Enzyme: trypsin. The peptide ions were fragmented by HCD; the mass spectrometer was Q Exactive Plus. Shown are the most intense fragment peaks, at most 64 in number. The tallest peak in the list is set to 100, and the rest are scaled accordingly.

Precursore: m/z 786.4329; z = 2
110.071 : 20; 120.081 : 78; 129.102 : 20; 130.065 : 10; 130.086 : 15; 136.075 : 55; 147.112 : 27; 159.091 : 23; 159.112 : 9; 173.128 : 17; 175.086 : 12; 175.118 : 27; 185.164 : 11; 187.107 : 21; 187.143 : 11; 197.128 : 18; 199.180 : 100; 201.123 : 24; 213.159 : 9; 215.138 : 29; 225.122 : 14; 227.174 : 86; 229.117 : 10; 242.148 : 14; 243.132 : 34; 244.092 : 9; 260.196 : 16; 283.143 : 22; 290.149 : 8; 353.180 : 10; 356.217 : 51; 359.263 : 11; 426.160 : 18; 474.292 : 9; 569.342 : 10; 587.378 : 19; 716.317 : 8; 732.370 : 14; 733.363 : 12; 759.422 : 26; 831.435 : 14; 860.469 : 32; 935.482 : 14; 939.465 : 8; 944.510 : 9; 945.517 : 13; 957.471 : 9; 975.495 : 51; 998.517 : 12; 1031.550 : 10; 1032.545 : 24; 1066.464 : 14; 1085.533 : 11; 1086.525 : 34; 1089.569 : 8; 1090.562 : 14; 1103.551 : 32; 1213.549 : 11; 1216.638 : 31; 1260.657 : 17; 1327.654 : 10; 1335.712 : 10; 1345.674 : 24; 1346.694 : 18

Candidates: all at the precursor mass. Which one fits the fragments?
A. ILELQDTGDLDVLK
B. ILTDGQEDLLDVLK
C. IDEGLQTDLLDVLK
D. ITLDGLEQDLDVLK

Answer A: ILELQDTGDLDVLK.

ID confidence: secure, 99%
Assignments:
129.10 → y1-H2O
130.09 → y1-NH3
147.11 → y1
185.16 → int. VL-CO
199.18 → a2
201.12 → int. DL-CO
213.16 → int. VL
215.14 → int. LE-CO
225.12 → int. LE-H2O
227.17 → b2
229.12 → int. DL
242.15 → int. LQ
243.13 → int. LE
244.09 → int. QD
260.20 → y2
356.22 → b3
359.26 → y3
474.29 → y4
587.38 → y5
759.42 → y7
860.47 → y8
975.50 → y9
1086.53 → y10-NH3
1103.55 → y10
1216.64 → y11
1345.67 → y12